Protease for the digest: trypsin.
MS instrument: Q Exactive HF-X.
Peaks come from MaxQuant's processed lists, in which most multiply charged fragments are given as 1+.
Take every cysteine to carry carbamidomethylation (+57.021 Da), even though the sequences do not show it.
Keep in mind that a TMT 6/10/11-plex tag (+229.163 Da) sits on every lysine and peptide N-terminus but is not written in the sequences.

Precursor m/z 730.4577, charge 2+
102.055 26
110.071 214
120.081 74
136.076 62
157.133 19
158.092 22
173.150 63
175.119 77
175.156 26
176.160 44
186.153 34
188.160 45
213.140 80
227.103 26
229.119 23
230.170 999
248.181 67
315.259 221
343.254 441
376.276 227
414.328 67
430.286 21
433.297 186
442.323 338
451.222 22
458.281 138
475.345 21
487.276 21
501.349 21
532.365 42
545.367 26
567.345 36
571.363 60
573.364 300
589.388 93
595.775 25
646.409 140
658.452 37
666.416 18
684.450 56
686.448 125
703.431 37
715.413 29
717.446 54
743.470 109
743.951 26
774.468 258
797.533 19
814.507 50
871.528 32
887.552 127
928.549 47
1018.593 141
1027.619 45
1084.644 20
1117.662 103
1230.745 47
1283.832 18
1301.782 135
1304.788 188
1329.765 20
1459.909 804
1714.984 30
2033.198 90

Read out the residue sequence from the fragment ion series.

Precursor neutral mass is 1458.901 Da (m/z 730.4577, charge state 2+).

y ions, from the C-terminus, starting at water plus a proton (19.018):
y1 376.276: +357.258 = K(+229.16)
y2 433.297: +57.021 = G
y3 532.365: +99.068 = V
y4 589.388: +57.023 = G
y5 646.409: +57.021 = G
y6 717.446: +71.037 = A
y7 774.468: +57.022 = G
y8 887.552: +113.084 = L/I
y9 1018.593: +131.041 = M
y10 1117.662: +99.069 = V
Delta (MH+ - last y): 342.25 = L/I with the terminal +229.16

The b series goes from the N-terminus, and its starting value is a proton (1.007):
b1 343.254: +342.247 = L/I with the terminal +229.16
b2 442.323: +99.069 = V
b3 573.364: +131.041 = M
b4 686.448: +113.084 = L/I
b5 743.470: +57.022 = G
b6 814.507: +71.037 = A
b7 871.528: +57.021 = G
b8 928.549: +57.021 = G
b9 1027.619: +99.070 = V
b10 1084.644: +57.025 = G
Last b ion to whole peptide (MH+, less water): 357.25 = K(+229.16)

Match = LVMLGAGGVGK, mass (calc.) = 1458.900 Da. Caveat: nothing in these steps tells L from I.

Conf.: 99%
Fragment assignments: 230.170 cleaved tag; 315.259 a1; 343.254 b1; 376.276 y1; 414.328 a2; 433.297 y2; 442.323 b2; 532.365 y3; 545.367 a3; 573.364 b3; 589.388 y4; 646.409 y5; 658.452 a4; 686.448 b4; 717.446 y6; 743.470 b5; 774.468 y7; 814.507 b6; 871.528 b7; 887.552 y8; 928.549 b8; 1018.593 y9; 1027.619 b9; 1084.644 b10; 1117.662 y10; 1459.909 p